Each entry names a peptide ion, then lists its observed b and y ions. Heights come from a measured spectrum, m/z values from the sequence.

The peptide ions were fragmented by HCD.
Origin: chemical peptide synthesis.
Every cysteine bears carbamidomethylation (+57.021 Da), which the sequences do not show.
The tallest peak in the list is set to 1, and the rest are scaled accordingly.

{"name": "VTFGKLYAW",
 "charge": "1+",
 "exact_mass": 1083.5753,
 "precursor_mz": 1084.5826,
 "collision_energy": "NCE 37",
 "peakList": [[201.123,0.780,"b2"],[205.097,0.746,"y1"],[348.192,0.460,"b3"],[646.392,1.000,"b6"]]}

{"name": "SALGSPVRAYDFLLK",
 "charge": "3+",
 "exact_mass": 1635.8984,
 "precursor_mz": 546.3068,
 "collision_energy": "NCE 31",
 "peakList": [[147.113,0.188,"y1"],[159.076,0.302,"b2"],[187.144,0.004,"y3++"],[260.197,0.176,"y2"],[272.160,0.043,"b3"],[329.182,0.012,"b4"],[373.281,0.028,"y3"],[513.293,0.009,"y8++"],[520.349,0.147,"y4"],[562.827,0.012,"y9++"],[611.353,0.170,"y10++"],[635.376,0.012,"y5"],[654.869,0.147,"y11++"],[683.380,1.000,"y12++"],[739.922,0.740,"y13++"],[745.904,0.005,"b14++"],[775.440,0.056,"y14++"],[798.440,0.006,"y6"],[869.477,0.012,"y7"]]}

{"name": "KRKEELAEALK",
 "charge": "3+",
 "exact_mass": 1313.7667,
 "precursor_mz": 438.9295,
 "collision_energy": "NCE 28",
 "peakList": [[147.113,0.484,"y1"],[260.197,0.105,"y2"],[266.160,0.022,"y5++"],[271.674,0.057,"b4++"],[285.203,0.026,"b2"],[322.703,0.042,"y6++"],[331.234,0.170,"y3"],[336.195,0.177,"b5++"],[392.737,0.326,"b6++"],[413.298,0.039,"b3"],[428.256,0.242,"b7++"],[460.277,0.191,"y4"],[492.777,0.287,"b8++"],[515.793,0.014,"y9++"],[528.296,1.000,"b9++"],[531.314,0.455,"y5"],[542.341,0.029,"b4"],[584.838,0.504,"b10++"],[593.843,0.181,"y10++"],[644.398,0.194,"y6"],[671.383,0.081,"b5"],[773.440,0.055,"y7"],[784.468,0.035,"b6"],[855.505,0.058,"b7"],[984.547,0.038,"b8"],[1055.584,0.136,"b9"]]}

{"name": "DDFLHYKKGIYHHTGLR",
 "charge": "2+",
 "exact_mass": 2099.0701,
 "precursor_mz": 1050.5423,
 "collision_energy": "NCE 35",
 "peakList": [[175.119,0.317,"y1"],[231.061,0.163,"b2"],[288.203,0.043,"y2"],[345.224,0.169,"y3"],[378.130,0.720,"b3"],[446.272,0.220,"y4"],[491.214,0.156,"b4"],[583.331,0.337,"y5"],[591.331,0.056,"y10++"],[628.273,1.000,"b5"],[655.378,0.073,"y11++"],[720.390,0.287,"y6"],[736.910,0.142,"y12++"],[791.336,0.381,"b6"],[805.439,0.548,"y13++"],[827.910,0.016,"b13++"],[861.981,0.111,"y14++"],[883.453,0.356,"y7"],[919.431,0.111,"b7"],[935.515,0.263,"y15++"],[993.029,0.111,"y16++"],[996.537,0.116,"y8"],[1047.526,0.082,"b8"],[1053.559,0.897,"y9"],[1104.547,0.049,"b9"],[1181.654,0.618,"y10"],[1217.631,0.037,"b10"],[1309.749,0.464,"y11"],[1380.695,0.023,"b11"],[1472.812,0.243,"y12"],[1609.871,0.031,"y13"]]}

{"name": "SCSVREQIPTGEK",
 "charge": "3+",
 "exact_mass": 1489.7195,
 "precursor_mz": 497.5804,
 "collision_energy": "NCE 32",
 "peakList": [[147.113,0.144,"y1"],[248.070,0.199,"b2"],[266.142,0.164,"y5++"],[276.155,0.022,"y2"],[295.639,0.008,"b5++"],[333.177,0.104,"y3"],[335.102,0.018,"b3"],[424.190,0.091,"b7++"],[434.225,0.095,"y4"],[451.235,0.005,"y8++"],[480.732,0.014,"b8++"],[529.285,0.054,"y9++"],[531.277,0.584,"y5"],[578.820,0.101,"y10++"],[590.271,0.021,"b5"],[622.336,1.000,"y11++"],[644.361,0.030,"y6"],[702.351,0.110,"y12++"],[719.314,0.022,"b6"],[847.373,0.162,"b7"],[960.457,0.037,"b8"]]}

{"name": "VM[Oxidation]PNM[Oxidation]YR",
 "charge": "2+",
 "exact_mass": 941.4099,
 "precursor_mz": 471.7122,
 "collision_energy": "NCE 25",
 "peakList": [[175.119,0.040,"y1"],[247.111,0.199,"b2"],[338.182,0.008,"y2"],[348.660,0.122,"y5++"],[422.178,0.131,"y6++"],[696.313,1.000,"y5"],[843.349,0.090,"y6"]]}

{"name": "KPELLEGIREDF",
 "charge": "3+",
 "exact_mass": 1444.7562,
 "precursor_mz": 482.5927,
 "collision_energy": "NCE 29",
 "peakList": [[166.086,0.409,"y1"],[226.155,0.105,"b2"],[234.644,0.004,"b4++"],[281.113,0.064,"y2"],[291.186,0.020,"b5++"],[355.198,0.078,"b3"],[355.708,0.058,"b6++"],[368.685,0.093,"y6++"],[384.219,0.022,"b7++"],[410.156,0.009,"y3"],[433.206,0.031,"y7++"],[468.282,1.000,"b4"],[489.748,0.009,"y8++"],[518.811,0.069,"b9++"],[566.257,0.400,"y4"],[581.366,0.900,"b5"],[583.332,0.081,"b10++"],[640.846,0.765,"b11++"],[659.338,0.007,"y11++"],[679.341,0.136,"y5"],[710.408,0.143,"b6"],[736.362,0.917,"y6"],[767.430,0.185,"b7"],[865.405,0.258,"y7"],[978.489,0.005,"y8"]]}

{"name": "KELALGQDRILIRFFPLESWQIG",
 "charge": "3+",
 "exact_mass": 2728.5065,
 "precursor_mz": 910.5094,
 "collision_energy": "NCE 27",
 "peakList": [[159.095,0.312,"imm W"],[189.123,0.373,"y2"],[258.145,0.034,"b2"],[317.182,0.072,"y3"],[555.350,0.061,"b5"],[827.494,0.057,"b14++"],[901.028,0.207,"b15++"],[1006.096,0.084,"b17++"],[1070.618,0.348,"b18++"],[1088.089,0.075,"y18++"],[1114.134,0.531,"b19++"],[1180.150,0.066,"y20++"],[1207.173,0.910,"b20++"],[1236.692,0.150,"y21++"],[1271.203,1.000,"b21++"],[1301.213,0.144,"y22++"]]}

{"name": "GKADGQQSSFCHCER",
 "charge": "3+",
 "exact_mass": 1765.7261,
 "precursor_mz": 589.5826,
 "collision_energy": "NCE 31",
 "peakList": [[175.119,0.114,"y1"],[186.124,0.472,"b2"],[257.161,0.124,"b3"],[301.129,0.063,"y4++"],[304.162,0.047,"y2"],[372.188,0.096,"b4"],[381.145,0.059,"y5++"],[454.679,0.071,"y6++"],[464.192,0.237,"y3"],[498.195,0.049,"y7++"],[541.711,0.110,"y8++"],[557.268,0.059,"b6"],[601.251,0.282,"y4"],[605.740,0.075,"y9++"],[698.280,0.415,"y11++"],[755.794,0.434,"y12++"],[761.282,0.226,"y5"],[791.312,1.000,"y13++"],[859.390,0.074,"b9"],[908.350,0.162,"y6"],[995.382,0.138,"y7"],[1006.459,0.053,"b10"],[1082.414,0.225,"y8"],[1210.473,0.069,"y9"]]}

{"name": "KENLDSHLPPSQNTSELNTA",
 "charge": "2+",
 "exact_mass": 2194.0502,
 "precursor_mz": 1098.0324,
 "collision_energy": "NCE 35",
 "peakList": [[191.103,0.046,"y2"],[305.146,0.044,"y3"],[600.299,0.130,"b5"],[781.384,0.048,"b14++"],[824.390,0.315,"b7"],[889.421,0.077,"b16++"],[937.474,1.000,"b8"],[945.963,0.038,"b17++"],[1034.526,0.083,"b9"],[1258.591,0.264,"y12"]]}

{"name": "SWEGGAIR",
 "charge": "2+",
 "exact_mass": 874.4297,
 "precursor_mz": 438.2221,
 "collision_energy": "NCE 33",
 "peakList": [[175.119,0.215,"y1"],[274.119,0.373,"b2"],[288.203,0.040,"y2"],[359.240,0.015,"y3"],[394.706,0.012,"y7++"],[403.161,0.010,"b3"],[416.262,0.066,"y4"],[473.283,0.601,"y5"],[602.326,1.000,"y6"],[788.405,0.011,"y7"]]}

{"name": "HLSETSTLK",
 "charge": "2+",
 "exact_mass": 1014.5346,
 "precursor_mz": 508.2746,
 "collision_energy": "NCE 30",
 "peakList": [[147.113,0.344,"y1"],[251.150,0.671,"b2"],[260.197,0.113,"y2"],[338.182,0.019,"b3"],[361.245,0.054,"y3"],[448.277,0.036,"y4"],[467.225,0.037,"b4"],[549.324,0.079,"y5"],[568.273,0.043,"b5"],[655.305,0.050,"b6"],[678.367,0.070,"y6"],[756.352,0.215,"b7"],[765.399,1.000,"y7"],[869.436,0.104,"b8"],[878.483,0.693,"y8"]]}

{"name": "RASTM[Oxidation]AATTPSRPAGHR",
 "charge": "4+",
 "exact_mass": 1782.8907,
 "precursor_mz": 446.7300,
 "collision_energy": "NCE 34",
 "peakList": [[175.119,0.445,"y1"],[293.163,0.170,"y8+++"],[416.225,0.362,"b4"],[439.241,0.706,"y8++"],[440.236,0.162,"y4"],[489.765,0.256,"y9++"],[537.289,0.191,"y5"],[540.289,1.000,"y10++"],[563.261,0.387,"b5"],[575.807,0.365,"y11++"],[611.326,0.381,"y12++"],[634.298,0.364,"b6"]]}